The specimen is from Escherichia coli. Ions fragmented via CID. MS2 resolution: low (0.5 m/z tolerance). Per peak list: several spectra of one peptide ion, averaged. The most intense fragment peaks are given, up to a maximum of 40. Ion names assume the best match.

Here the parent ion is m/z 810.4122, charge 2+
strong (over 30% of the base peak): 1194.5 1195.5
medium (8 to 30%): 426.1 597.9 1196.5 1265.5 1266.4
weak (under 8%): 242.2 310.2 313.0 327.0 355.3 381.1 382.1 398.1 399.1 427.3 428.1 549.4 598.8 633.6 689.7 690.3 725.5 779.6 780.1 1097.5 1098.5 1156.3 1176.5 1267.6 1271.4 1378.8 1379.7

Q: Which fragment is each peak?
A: y9 = 1097.5; y10 = 1194.5; y10++ = 597.9; y11 = 1265.5; y11++ = 633.6; y12++ = 690.3; y13++ = 725.5; b4 = 355.3; b5 = 426.1; y10-H2O = 1176.5; a5 = 398.1; b5 iso1 = 427.3; y9 iso1 = 1098.5; y10 iso1 = 1195.5; y11 iso1 = 1266.4

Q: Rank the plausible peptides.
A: AVAIAPPEMYIDMAK
P(correct): 99%
Lower-ranked matches: none

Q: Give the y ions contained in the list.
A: y9, y10, y11, y12 and y13.